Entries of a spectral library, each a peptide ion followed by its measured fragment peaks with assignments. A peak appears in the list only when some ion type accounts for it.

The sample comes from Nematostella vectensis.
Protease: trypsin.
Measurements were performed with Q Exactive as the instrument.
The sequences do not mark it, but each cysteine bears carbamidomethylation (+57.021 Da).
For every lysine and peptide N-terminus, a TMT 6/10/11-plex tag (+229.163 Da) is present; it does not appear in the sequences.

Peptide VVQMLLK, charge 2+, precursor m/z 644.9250
101.071:5 [imm. Q]
104.053:3 [imm. M]
230.169:100 [whole tag]
301.242:22 [a(1)]
329.237:33 [b(1)]
376.274:36 [y(1)]
400.311:3 [a(2)]
428.305:18 [b(2)]
489.358:16 [y(2)]
528.367:4 [a(3)]
556.362:22 [b(3)]
602.439:14 [y(3)]
636.409:6 [precursor-NH3(2+)]
659.405:6 [a(4)]
687.402:20 [b(4)]
733.481:13 [y(4)]
800.486:17 [b(5)]
861.539:15 [y(5)]
913.571:10 [b(6)]
960.606:25 [y(6)]
Match probability: 99%

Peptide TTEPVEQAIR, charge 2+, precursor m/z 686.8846
101.071:19 [imm. Q]
102.055:11 [imm. E]
112.087:7 [imm. R-NH3]
158.092:15 [y(1)-NH3]
169.133:7 [int(PV-CO)]
175.118:100 [y(1)]
185.128:6 [int(AI)]
197.128:7 [int(PV)]
230.169:76 [whole tag]
240.097:10 [int(EQ-H2O)]
258.107:8 [int(EQ)]
271.175:18 [y(2)-NH3]
303.221:21 [a(1)]
311.134:5 [int(EQA-H2O)]
326.169:13 [int(EPV)]
329.144:5 [int(EQA)]
331.216:38 [b(1)]
342.212:9 [y(3)-NH3]
359.238:8 [y(3)]
404.268:6 [a(2)]
432.264:20 [b(2)]
454.228:12 [int(PVEQ)]
469.286:5 [y(4)-H2O]
487.297:48 [y(4)]
525.264:10 [int(PVEQA)]
533.311:20 [a(3)]
543.289:10 [b(3)-H2O]
561.306:84 [b(3)]
616.337:6 [y(5)]
658.358:25 [b(4)]
729.431:11 [a(5)]
757.425:52 [b(5)]
795.432:7 [y(7)-NH3]
812.458:97 [y(7)]
858.473:9 [a(6)]
886.468:51 [b(6)]
923.489:4 [y(8)-H2O]
941.500:15 [y(8)]
1014.526:24 [b(7)]
1042.548:43 [y(9)]
1057.567:4 [a(8)]
1085.563:31 [b(8)]
Match probability: 99%

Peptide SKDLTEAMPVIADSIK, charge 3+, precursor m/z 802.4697
104.053:4 [imm. M]
157.133:2 [int(IA-CO)]
169.133:20 [int(PV-CO)]
185.128:1 [int(IA)]
197.128:22 [int(PV)]
230.169:19 [whole tag]
310.211:6 [int(PVI)]
328.168:3 [int(MPV)]
376.274:28 [y(1)]
381.248:2 [int(PVIA)]
489.358:8 [y(2)]
496.274:2 [int(PVIAD)]
576.389:33 [y(3)]
601.851:5 [y(9)(2+)]
673.406:1 [y(4)-H2O]
691.416:20 [y(4)]
744.444:1 [y(5)-H2O]
762.453:32 [y(5)]
789.484:27 [b(3)]
875.536:21 [y(6)]
902.568:6 [b(4)]
974.610:5 [y(7)]
1003.616:10 [b(5)]
1053.648:1 [y(8)-H2O]
1071.657:28 [y(8)]
1104.662:11 [a(6)]
1114.648:4 [b(6)-H2O]
1132.657:62 [b(6)]
1175.699:18 [a(7)]
1185.685:3 [b(7)-H2O]
1202.698:2 [y(9)]
1203.694:100 [b(7)]
1306.740:11 [a(8)]
1316.722:2 [b(8)-H2O]
1334.733:60 [b(8)]
1431.786:8 [b(9)]
1502.858:2 [a(10)]
1530.854:12 [b(10)]
1643.942:2 [b(11)]
1830.001:1 [b(13)]
Match probability: 99%

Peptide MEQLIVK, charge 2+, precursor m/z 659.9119
101.071:2 [imm. Q]
102.055:2 [imm. E]
230.169:100 [whole tag]
242.149:2 [int(QL)]
258.108:3 [int(EQ)]
333.214:15 [a(1)]
353.181:2 [int(EQL-H2O)]
361.209:23 [b(1)]
371.191:2 [int(EQL)]
376.274:53 [y(1)]
462.256:8 [a(2)]
475.342:38 [y(2)]
490.251:29 [b(2)]
588.426:28 [y(3)]
590.315:8 [a(3)]
618.309:40 [b(3)]
701.509:18 [y(4)]
703.396:9 [a(4)]
731.393:49 [b(4)]
812.542:5 [y(5)-NH3]
816.481:6 [a(5)]
829.567:12 [y(5)]
844.476:45 [b(5)]
940.598:2 [y(6)-H2O]
943.544:22 [b(6)]
958.610:15 [y(6)]
Match probability: 99%

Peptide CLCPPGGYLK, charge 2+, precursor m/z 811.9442
133.043:2 [imm. C(cam)]
136.075:2 [imm. Y]
230.170:49 [whole tag]
274.121:1 [int(LC)]
309.155:2 [int(PPGG)]
362.205:17 [a(1)]
375.165:2 [int(PGGY)]
376.275:29 [y(1)]
390.200:51 [b(1)]
472.218:4 [int(PPGGY)]
475.289:13 [a(2)]
489.359:13 [y(2)]
503.284:27 [b(2)]
585.302:5 [int(PPGGYL)]
635.319:34 [a(3)]
652.422:6 [y(3)]
663.314:59 [b(3)]
709.443:7 [y(4)]
760.366:3 [b(4)]
766.464:14 [y(5)]
863.516:37 [y(6)]
914.440:3 [b(6)]
960.569:100 [y(7)]
971.462:5 [b(7)]
1103.575:2 [y(8)-NH3]
1106.528:3 [a(8)]
1120.600:15 [y(8)]
1134.524:6 [b(8)]
1233.684:5 [y(9)]
1247.607:4 [b(9)]
Match probability: 99%

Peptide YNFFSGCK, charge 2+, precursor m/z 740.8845
120.080:6 [imm. F]
133.042:3 [imm. C(cam)]
136.075:11 [imm. Y]
230.169:100 [whole tag]
365.237:11 [a(1)]
376.274:20 [y(1)]
393.232:17 [b(1)]
479.280:2 [a(2)]
507.274:17 [b(2)]
536.304:8 [y(2)]
593.324:10 [y(3)]
626.347:12 [a(3)]
654.340:13 [b(3)]
662.346:2 [y(4)-H2O]
680.357:16 [y(4)]
731.880:3 [precursor-H2O(2+)]
732.369:10 [precursor-NH3(2+)]
773.415:5 [a(4)]
801.409:10 [b(4)]
827.423:16 [y(5)]
888.438:5 [b(5)]
945.461:3 [b(6)]
974.488:9 [y(6)]
1077.496:3 [a(7)]
1088.537:12 [y(7)]
1105.494:4 [b(7)]
Match probability: 99%